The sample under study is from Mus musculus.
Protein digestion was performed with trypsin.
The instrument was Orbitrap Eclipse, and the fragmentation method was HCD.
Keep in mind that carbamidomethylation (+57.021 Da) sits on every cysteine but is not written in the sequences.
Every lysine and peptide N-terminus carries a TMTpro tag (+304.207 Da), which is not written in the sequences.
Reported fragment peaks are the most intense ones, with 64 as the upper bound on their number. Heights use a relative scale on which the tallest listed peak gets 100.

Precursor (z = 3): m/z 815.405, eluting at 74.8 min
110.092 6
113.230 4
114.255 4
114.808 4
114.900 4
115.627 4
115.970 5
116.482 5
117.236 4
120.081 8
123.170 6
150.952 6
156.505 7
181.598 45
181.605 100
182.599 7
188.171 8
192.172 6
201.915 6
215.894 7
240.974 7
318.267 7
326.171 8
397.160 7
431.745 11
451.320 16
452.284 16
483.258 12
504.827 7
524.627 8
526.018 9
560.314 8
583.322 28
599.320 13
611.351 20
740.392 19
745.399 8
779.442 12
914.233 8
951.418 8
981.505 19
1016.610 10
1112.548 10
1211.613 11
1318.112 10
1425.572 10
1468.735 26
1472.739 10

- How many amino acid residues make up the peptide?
  Residue count: 15.

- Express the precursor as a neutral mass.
  From (m/z − 1.00728) × 3 we get 2443.193 Da.

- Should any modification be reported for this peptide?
  Yes, the peptide is modified: oxidation on M7.

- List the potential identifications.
  FMPVEGM[Oxidation]VFCSVECK (prob. 85%); else FM[Oxidation]PVEGMVFCSVECK (prob. 15%)

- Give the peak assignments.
  - 120.081: immonium F
- 326.171: PVE internal
- 451.320: y_1
- 452.284: b_1
- 583.322: b_2
- 611.351: y_2
- 740.392: y_3
- 779.442: b_4
- 1112.548: b_7
- 1211.613: b_8